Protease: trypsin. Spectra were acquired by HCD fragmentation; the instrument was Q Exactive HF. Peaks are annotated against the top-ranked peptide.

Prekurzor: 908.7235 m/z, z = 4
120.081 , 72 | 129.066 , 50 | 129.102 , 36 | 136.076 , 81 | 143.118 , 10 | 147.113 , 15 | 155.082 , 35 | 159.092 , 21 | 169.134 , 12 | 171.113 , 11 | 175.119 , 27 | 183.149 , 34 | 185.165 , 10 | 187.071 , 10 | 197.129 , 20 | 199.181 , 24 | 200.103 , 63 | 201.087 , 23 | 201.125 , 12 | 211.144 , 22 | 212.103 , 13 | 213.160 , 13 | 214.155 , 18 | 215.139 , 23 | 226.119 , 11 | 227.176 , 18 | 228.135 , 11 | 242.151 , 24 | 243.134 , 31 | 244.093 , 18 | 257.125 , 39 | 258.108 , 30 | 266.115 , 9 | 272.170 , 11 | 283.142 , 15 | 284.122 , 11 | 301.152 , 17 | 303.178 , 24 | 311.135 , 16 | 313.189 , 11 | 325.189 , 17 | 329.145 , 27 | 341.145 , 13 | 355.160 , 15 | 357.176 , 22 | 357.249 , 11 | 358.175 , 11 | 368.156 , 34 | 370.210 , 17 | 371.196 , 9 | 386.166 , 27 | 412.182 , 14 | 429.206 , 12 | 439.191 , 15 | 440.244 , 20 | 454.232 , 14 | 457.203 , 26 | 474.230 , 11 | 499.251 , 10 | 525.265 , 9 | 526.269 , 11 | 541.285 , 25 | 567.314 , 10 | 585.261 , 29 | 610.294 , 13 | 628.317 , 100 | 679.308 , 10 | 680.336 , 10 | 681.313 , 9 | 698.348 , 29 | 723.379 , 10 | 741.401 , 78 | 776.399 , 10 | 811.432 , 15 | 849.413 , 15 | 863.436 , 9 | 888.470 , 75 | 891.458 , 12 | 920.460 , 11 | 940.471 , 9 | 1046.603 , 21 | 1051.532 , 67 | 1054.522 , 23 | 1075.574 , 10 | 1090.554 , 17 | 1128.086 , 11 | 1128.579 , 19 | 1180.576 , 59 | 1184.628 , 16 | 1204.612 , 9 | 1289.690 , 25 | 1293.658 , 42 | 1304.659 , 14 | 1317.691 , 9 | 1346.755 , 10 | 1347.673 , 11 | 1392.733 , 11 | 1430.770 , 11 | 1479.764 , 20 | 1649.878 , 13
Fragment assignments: imm(F) (120.081), b2 (129.066), imm(Y) (136.076), int. GL-28 (143.118), int. GL (171.113), y1 (175.119), int. PI-28 (183.149), int. VL-28 (185.165), int. EG (187.071), int. II-28 (199.181), b3 (200.103), int. AE (201.087), int. LS (201.125), int. PI (211.144), int. NP (212.103), int. VL (213.160), int. QI-28 (214.155), int. IE-28 (215.139), int. II (227.176), int. QI (242.151), int. IE (243.134), int. EN (244.093), int. GAQ (257.125), int. GAE (258.108), a4 (301.152), y3 (303.178), b4-18 (311.135), int. AQI (313.189), int. NPI (325.189), b4 (329.145), int. ENP (341.145), int. IEN (357.176), a5 (358.175), b5-18 (368.156), int. GAQI (370.210), b5 (386.166), b6-18 (439.191), int. IENP (454.232), b6 (457.203), y9^2+ (526.269), y5 (541.285), b7 (585.261), y6 (628.317), b8-18 (680.336), b8-17 (681.313), b8 (698.348), y19^3+ (723.379), y7 (741.401), b9 (811.432), y8 (888.470), b10 (940.471), y9 (1051.532), b11 (1054.522), y20^2+ (1128.086), y20^2+ isotope (1128.579), y10 (1180.576), y21^2+ (1184.628), y23^2+ (1289.690), y11 (1293.658), y12 (1392.733), y13 (1479.764), y15 (1649.878)
Assignment: AGAEGAQIIENPILSNFKEGLSVLEYFISTHGAR (99%)
Chemical formula: C163H255N43O51
Monoisotopic mass: 3630.8682 Da
Intensity explained: 76%
Bonds covered: 25 of 33
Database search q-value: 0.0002
Measured neutral mass: 3630.865 Da
Residues the ladder does not order: A1-G2, P12-I13, N16-E19, G20-L21, T30-H31, G32-A33